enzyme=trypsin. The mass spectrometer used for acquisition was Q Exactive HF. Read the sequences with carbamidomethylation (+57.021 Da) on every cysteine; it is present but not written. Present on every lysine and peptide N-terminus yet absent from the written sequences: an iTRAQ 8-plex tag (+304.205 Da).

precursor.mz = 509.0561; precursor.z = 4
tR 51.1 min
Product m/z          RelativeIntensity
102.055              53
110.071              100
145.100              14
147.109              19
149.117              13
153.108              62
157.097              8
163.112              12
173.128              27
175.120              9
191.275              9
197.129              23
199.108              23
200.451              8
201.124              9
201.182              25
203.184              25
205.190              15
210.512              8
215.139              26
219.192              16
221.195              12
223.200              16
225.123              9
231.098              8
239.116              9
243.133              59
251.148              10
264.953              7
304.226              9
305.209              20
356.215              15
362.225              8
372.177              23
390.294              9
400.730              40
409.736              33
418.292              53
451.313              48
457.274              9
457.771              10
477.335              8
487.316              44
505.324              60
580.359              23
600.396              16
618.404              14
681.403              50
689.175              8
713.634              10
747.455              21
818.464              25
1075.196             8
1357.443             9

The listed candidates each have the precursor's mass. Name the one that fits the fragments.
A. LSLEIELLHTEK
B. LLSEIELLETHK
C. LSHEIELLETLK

A

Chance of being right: 99%
Peak identities: 102.055 imm E; 110.071 imm H; 173.128 internal SL-CO; 201.124 internal SL; 215.139 internal LE-CO; 225.123 internal LE-H2O; 231.098 internal TE; 243.133 internal LE; 251.148 internal LH; 305.209 tag ion; 356.215 internal LEI; 390.294 a1; 400.730 y4-H2O^2; 409.736 y4^2; 418.292 b1; 451.313 y1; 457.274 y5-H2O^2; 457.771 y5-NH3^2; 477.335 a2; 487.316 b2-H2O; 505.324 b2; 580.359 y2; 600.396 b3-H2O; 618.404 b3; 681.403 y3; 747.455 b4; 818.464 y4